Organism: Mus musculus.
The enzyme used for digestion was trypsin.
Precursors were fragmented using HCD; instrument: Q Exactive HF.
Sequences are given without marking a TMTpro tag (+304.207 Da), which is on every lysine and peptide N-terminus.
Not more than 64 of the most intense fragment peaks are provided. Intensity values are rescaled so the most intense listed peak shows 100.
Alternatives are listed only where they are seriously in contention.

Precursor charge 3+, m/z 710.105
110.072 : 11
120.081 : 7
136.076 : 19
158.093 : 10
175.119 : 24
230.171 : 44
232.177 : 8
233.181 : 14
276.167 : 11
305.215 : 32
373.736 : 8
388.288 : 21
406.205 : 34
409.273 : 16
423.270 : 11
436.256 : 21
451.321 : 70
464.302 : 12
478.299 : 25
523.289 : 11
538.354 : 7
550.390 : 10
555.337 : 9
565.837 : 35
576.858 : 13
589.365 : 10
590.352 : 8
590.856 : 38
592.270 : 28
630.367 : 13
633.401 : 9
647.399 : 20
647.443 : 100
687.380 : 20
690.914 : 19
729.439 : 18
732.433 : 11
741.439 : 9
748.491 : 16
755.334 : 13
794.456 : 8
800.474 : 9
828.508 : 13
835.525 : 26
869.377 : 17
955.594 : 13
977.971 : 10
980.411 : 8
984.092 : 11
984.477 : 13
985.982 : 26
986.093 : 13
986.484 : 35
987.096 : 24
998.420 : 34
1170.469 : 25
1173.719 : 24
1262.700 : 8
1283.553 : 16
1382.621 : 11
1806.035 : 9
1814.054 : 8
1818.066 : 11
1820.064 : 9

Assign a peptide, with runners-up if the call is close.
MSKPGAISTPVK
Posterior probability: 99%

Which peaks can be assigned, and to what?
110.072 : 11 [?]
120.081 : 7 [?]
136.076 : 19 [?]
158.093 : 10 [?]
175.119 : 24 [?]
230.171 : 44 [?]
232.177 : 8 [?]
233.181 : 14 [?]
276.167 : 11 [?]
305.215 : 32 [cleaved tag]
373.736 : 8 [?]
388.288 : 21 [?]
406.205 : 34 [?]
409.273 : 16 [?]
423.270 : 11 [?]
436.256 : 21 [b1]
451.321 : 70 [y1]
464.302 : 12 [?]
478.299 : 25 [b3 2+]
523.289 : 11 [b2]
538.354 : 7 [?]
550.390 : 10 [y2]
555.337 : 9 [b5 2+]
565.837 : 35 [?]
576.858 : 13 [?]
589.365 : 10 [?]
590.352 : 8 [?]
590.856 : 38 [b6 2+]
592.270 : 28 [?]
630.367 : 13 [?]
633.401 : 9 [?]
647.399 : 20 [b7 2+]
647.443 : 100 [y3]
687.380 : 20 [?]
690.914 : 19 [b8 2+]
729.439 : 18 [?]
732.433 : 11 [b9-H2O 2+]
741.439 : 9 [b9 2+]
748.491 : 16 [y4]
755.334 : 13 [?]
794.456 : 8 [?]
800.474 : 9 [?]
828.508 : 13 [?]
835.525 : 26 [y5]
869.377 : 17 [?]
955.594 : 13 [b3]
977.971 : 10 [?]
980.411 : 8 [?]
984.092 : 11 [?]
984.477 : 13 [?]
985.982 : 26 [?]
986.093 : 13 [?]
986.484 : 35 [?]
987.096 : 24 [?]
998.420 : 34 [?]
1170.469 : 25 [?]
1173.719 : 24 [y9]
1262.700 : 8 [?]
1283.553 : 16 [?]
1382.621 : 11 [?]
1806.035 : 9 [?]
1814.054 : 8 [?]
1818.066 : 11 [?]
1820.064 : 9 [?]

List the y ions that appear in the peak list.
y1, y2, y3, y4, y5 and y9.

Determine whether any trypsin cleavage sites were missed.
Missed cleavages: none.

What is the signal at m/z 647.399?
You are looking at b7 2+ at m/z 647.399, which corresponds to the first 7 residues (MSKPGAI), charge 2+.